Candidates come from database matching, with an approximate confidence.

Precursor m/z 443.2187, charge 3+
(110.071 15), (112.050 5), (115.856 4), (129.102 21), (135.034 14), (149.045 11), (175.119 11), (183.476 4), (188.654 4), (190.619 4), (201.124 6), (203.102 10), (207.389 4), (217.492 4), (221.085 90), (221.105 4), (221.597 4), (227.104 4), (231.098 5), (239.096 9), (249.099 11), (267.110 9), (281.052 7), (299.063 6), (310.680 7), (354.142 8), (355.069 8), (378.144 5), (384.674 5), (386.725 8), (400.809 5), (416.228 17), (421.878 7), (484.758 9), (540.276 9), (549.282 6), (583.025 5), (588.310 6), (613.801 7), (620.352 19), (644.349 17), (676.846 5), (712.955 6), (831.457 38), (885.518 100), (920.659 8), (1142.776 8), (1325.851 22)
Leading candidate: TEEHPNPGKRY
Conf.: 99%
Modifications: none | Molecular formula: C57H86N18O19 | Error: +2.0 ppm | Matched intensity: 17% | From protein: E3 ubiquitin-protein ligase DTX3L (DTX3L, Q8TDB6) | Order not fixed by the main ion series: P5-N6, P7-Y11
Ion assignments: 620.35 -> y5 | 310.68 -> y5^2 | 416.23 -> y7^2 +PN | 484.76 -> y8^2 +H | 549.28 -> y9^2 +E | 613.80 -> y10^2 +E | 231.10 -> b2 +TE | 540.28 -> y9-H2O^2 | 203.10 -> a2 | 110.07 -> imm H

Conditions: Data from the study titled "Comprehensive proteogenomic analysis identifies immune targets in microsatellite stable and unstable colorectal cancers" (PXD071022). Organism: Homo sapiens. There was no protease digestion in this experiment. Run on Orbitrap Ascend.